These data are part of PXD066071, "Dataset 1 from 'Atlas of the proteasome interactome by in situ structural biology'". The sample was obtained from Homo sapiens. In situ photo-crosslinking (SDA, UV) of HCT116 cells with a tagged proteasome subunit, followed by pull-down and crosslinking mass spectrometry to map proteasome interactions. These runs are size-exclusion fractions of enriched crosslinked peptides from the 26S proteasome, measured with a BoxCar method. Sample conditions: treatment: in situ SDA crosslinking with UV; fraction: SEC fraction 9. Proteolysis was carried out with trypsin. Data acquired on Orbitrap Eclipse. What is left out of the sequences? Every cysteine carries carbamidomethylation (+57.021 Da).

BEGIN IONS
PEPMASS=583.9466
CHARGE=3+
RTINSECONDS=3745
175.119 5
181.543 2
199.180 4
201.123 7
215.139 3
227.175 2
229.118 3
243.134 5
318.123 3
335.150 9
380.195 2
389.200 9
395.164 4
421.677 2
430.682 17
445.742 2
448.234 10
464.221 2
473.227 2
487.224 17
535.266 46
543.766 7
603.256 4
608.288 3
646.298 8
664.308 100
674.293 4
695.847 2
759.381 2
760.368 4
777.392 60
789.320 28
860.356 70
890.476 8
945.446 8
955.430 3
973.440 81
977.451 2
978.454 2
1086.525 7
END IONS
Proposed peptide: GRMEEADALIESLCR
Assignment confidence: very strong
Mods: only the fixed ones
Chemical formula: C70H120N22O26S2
Precursor mass error: -0.3 ppm
Bond coverage: 10 of 14
Protein match: 26S proteasome non-ATPase regulatory subunit 1 (PSMD1, Q99460)
Measured neutral mass: 1748.818 Da
Termini: one end was not made by the enzyme
Labelled peaks:
175.119,y1+
335.150,y2+
448.234,y3+
535.266,y4+
664.308,y5+
777.392,y6+
389.200,y6++
890.476,y7+
445.742,y7++
603.256,b5+
674.293,b6+
789.320,b7+
395.164,b7++
860.356,b8+
430.682,b8++
973.440,b9+
487.224,b9++
1086.525,b10+
543.766,b10++
608.288,b11++
318.123,y2-NH3+
646.298,y5-H2O+
759.381,y6-H2O+
760.368,y6-NH3+
380.195,y6-H2O++
421.677,b8-H2O++
955.430,b9-H2O+
945.446,a9+
199.180,int(LI-CO)
201.123,int(SL)
215.139,int(IE-CO)
227.175,int(LI)
243.134,int(IE)